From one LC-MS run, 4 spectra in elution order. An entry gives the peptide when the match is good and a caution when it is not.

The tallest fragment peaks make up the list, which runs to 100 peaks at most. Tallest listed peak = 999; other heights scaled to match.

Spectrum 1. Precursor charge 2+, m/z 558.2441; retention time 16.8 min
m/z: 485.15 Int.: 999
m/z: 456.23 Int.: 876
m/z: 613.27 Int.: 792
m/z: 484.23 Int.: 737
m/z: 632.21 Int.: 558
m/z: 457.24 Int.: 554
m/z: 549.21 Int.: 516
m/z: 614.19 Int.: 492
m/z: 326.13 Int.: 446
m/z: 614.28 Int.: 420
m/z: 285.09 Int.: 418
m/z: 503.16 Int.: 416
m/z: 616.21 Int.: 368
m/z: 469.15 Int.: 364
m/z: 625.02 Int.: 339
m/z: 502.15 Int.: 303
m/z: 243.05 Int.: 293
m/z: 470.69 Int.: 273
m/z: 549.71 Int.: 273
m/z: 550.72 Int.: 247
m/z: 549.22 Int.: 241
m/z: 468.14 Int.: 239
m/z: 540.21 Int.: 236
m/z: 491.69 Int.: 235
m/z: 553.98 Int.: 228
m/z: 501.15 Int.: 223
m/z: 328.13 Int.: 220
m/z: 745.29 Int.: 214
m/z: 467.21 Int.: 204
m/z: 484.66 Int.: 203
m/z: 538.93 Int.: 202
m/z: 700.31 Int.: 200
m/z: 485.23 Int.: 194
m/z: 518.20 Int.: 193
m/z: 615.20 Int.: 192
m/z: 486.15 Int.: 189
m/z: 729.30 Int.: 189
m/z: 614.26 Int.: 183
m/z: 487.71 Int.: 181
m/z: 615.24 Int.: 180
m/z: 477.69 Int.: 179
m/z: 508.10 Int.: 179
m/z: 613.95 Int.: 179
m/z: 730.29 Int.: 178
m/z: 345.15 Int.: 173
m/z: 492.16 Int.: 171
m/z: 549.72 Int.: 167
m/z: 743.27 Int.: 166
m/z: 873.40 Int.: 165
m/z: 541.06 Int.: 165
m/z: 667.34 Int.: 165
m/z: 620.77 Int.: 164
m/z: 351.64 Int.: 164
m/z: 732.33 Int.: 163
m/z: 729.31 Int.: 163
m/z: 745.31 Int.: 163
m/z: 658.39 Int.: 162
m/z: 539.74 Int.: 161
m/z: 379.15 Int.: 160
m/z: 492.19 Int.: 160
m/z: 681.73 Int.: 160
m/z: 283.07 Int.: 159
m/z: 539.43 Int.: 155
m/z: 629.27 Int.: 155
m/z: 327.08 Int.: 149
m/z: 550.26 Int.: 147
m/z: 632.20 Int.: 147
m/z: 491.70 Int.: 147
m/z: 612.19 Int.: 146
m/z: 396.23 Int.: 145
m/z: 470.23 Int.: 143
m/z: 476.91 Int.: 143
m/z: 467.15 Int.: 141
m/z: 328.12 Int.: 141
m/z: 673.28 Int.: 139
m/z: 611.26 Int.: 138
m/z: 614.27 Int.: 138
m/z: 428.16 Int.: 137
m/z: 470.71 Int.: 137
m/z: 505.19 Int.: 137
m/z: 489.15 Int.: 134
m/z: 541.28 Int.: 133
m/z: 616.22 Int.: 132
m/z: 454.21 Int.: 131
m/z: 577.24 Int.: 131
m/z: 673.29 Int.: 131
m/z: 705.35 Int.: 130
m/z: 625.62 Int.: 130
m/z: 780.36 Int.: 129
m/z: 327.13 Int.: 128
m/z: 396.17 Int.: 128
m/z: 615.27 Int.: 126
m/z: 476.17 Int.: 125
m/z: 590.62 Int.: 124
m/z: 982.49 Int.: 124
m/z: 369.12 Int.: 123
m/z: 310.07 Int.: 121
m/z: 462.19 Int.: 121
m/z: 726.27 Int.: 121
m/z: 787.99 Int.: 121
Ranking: unidentified

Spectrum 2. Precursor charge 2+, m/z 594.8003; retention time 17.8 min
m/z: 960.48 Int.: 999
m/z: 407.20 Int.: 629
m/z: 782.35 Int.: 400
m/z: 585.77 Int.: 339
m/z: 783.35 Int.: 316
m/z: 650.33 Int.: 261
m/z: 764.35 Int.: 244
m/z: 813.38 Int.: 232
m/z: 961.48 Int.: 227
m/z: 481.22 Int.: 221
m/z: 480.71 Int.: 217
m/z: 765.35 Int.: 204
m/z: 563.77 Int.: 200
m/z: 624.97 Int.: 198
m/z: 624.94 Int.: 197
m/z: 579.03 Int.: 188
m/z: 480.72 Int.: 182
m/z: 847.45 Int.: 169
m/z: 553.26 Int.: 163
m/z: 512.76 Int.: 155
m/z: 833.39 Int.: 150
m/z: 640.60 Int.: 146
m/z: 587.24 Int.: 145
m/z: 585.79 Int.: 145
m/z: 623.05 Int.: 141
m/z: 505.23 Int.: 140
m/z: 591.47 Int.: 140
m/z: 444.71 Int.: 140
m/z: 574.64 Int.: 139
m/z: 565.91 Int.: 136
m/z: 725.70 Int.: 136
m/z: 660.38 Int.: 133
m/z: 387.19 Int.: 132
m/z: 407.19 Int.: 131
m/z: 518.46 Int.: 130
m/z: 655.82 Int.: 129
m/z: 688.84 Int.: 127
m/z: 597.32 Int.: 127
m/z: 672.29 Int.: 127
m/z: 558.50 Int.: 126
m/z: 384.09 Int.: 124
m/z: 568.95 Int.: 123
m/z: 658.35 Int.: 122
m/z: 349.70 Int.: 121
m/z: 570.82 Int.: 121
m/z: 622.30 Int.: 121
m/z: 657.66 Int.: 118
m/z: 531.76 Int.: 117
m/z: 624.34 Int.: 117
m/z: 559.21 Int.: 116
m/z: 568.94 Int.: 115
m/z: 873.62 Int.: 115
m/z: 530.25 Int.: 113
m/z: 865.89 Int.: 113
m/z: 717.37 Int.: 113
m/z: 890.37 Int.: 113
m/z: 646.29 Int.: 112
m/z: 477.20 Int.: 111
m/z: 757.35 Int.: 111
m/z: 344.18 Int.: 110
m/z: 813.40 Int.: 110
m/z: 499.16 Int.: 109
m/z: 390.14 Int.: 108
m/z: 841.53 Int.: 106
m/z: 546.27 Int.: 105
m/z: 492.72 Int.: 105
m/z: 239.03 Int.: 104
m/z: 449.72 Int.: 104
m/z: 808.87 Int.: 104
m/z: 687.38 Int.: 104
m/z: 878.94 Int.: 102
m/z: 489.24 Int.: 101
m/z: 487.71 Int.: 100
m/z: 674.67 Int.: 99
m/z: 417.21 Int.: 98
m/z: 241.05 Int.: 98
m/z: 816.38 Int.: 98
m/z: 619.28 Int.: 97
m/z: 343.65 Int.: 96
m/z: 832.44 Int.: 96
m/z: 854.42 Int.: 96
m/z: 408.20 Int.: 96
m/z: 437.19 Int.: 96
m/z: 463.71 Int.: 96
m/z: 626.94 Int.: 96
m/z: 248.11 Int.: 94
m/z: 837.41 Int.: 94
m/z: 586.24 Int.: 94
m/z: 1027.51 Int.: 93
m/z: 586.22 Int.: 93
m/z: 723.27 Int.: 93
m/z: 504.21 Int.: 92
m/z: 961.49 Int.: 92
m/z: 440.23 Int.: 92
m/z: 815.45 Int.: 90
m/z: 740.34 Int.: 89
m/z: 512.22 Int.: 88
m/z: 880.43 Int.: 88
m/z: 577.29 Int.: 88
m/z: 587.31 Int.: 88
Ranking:
  EVFYKDPYK (95%)
Calculated mass: 1187.5863 Da | Intensity explained: 25% | Backbone bonds with an ion: 4 of 8
Ions assigned: 390.14 (y3-17); 407.20 (y3); 408.20 (y3 13C); 505.23 (y4-17); 585.77 (precursor-18^2); 650.33 (y5); 764.35 (b6-18); 782.35 (b6); 813.38 (y6); 960.48 (y7); 961.48 (y7 13C)

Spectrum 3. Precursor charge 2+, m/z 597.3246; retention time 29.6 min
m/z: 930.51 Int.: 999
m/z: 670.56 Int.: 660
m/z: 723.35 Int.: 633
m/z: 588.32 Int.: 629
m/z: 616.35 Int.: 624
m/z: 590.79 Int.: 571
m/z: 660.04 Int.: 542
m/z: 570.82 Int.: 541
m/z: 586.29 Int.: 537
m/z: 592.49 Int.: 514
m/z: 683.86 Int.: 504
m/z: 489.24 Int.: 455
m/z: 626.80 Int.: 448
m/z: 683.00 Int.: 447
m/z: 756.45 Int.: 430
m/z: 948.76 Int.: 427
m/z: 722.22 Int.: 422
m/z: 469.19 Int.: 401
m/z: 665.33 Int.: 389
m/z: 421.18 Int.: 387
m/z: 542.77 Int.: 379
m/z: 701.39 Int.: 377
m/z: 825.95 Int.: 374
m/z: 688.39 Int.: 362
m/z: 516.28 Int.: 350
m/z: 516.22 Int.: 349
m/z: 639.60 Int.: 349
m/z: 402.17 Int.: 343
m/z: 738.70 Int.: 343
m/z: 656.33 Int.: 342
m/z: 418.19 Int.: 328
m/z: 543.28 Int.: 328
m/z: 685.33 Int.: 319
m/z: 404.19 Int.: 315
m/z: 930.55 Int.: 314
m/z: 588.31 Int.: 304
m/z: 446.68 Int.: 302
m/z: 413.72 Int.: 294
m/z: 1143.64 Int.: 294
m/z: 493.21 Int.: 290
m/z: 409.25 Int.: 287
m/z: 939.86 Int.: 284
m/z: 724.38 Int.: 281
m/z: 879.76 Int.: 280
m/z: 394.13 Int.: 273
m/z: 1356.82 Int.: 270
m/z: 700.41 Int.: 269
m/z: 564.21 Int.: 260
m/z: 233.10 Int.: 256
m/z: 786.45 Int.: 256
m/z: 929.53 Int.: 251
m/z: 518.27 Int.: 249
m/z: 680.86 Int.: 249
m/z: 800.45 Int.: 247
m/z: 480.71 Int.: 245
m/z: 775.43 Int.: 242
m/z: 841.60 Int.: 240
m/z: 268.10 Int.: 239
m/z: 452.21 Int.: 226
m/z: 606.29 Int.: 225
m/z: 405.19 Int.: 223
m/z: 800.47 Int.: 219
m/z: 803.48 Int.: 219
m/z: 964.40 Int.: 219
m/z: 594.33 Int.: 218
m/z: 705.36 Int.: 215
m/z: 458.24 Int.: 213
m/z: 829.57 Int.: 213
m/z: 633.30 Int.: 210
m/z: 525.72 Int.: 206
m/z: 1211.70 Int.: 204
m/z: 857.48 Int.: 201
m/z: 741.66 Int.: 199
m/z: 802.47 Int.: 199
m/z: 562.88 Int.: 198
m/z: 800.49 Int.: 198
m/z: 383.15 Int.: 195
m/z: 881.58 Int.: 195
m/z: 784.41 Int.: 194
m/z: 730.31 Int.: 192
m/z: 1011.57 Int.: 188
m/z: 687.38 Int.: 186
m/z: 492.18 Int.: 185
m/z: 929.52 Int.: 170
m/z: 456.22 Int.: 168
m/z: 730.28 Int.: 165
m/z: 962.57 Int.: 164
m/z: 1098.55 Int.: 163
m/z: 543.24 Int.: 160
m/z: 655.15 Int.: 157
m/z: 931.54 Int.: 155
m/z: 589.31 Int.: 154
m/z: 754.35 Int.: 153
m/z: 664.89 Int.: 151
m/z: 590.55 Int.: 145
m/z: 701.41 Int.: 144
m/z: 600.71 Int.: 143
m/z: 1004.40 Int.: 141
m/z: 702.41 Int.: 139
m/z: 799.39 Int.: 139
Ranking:
  TYEVLVDQVK (95%)
Calculated mass: 1192.6340 Da | Intensity explained: 9% | Backbone bonds with an ion: 5 of 9
Ions assigned: 394.13 (b3); 489.24 (y4); 493.21 (b4); 606.29 (b5); 687.38 (b6-18); 701.39 (y6); 705.36 (b6); 800.45 (y7); 802.47 (b7-18); 929.53 (y8)

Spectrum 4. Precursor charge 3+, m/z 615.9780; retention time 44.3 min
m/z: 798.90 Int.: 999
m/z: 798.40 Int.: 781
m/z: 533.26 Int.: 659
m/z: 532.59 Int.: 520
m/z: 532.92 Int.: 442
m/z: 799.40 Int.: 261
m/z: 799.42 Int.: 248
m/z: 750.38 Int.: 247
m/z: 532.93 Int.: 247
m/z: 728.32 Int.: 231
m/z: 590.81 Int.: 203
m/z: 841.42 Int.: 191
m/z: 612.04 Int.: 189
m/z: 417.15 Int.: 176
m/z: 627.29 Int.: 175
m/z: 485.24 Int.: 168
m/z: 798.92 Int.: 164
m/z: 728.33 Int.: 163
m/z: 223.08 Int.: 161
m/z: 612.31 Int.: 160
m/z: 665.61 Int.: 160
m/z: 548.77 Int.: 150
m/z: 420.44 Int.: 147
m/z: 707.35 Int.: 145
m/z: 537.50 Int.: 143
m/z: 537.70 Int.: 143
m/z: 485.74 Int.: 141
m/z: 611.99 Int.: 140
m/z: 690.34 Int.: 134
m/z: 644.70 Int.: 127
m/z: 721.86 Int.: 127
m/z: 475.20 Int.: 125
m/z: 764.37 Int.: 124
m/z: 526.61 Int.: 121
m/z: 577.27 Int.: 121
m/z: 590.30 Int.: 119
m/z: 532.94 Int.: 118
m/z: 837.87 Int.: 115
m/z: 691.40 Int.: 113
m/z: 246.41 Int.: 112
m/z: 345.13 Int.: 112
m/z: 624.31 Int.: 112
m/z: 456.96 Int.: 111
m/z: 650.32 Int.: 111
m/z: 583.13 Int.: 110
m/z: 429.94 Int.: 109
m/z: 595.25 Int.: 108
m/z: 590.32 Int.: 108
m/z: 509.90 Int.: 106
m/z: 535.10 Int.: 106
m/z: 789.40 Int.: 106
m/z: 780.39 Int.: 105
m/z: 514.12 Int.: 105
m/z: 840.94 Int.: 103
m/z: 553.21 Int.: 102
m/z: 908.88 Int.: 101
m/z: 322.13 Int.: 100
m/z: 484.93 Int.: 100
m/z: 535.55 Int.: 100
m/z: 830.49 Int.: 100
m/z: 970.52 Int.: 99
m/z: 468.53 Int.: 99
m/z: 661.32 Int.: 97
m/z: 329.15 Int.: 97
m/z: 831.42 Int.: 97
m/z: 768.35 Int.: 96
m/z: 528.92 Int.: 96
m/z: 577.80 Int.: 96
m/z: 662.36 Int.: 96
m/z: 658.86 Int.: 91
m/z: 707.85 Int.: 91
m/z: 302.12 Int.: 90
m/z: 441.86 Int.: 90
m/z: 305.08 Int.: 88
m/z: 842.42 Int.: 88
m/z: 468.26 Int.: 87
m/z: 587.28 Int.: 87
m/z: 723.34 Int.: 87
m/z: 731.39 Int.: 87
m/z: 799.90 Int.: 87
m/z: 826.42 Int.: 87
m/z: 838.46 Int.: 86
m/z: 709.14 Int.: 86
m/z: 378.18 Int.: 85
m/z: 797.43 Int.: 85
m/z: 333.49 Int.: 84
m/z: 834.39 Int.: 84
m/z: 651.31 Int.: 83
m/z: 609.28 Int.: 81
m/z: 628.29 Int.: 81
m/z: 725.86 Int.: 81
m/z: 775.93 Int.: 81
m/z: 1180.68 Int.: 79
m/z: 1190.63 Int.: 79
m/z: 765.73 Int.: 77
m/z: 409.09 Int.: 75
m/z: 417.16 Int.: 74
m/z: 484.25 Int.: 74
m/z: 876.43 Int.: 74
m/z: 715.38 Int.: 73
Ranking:
  SYPGFDPLKLTTDYTK (99%)
Calculated mass: 1844.9196 Da | Intensity explained: 20% | Backbone bonds with an ion: 7 of 15
Ions assigned: 223.08 (a2); 485.24 (y8^2); 532.59 (y14^3); 590.30 (y10^2); 627.29 (y5); 628.29 (y5 13C); 728.32 (y6); 764.37 (b7); 798.90 (y14^2); 841.42 (y7); 842.42 (y7 13C)

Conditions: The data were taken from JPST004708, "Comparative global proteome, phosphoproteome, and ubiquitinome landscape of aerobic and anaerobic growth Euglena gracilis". Sampled organism(s): Euglena gracilis. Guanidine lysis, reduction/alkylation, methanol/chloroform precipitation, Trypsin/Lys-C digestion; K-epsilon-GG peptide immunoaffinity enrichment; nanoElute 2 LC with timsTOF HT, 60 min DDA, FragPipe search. Recorded for this sample: strain: NIES-48; material: cells; treatment: aerobic; medium: nitrogen-free modified Cramer-Myers medium pH 3.5; extract: K-epsilon-GG ubiquitin remnant peptide enrichment; method: timsTOF HT, 60 min gradient, DDA. Proteins were proteolysed with trypsin. Low-resolution MS/MS; allow 0.5 m/z on fragment masses.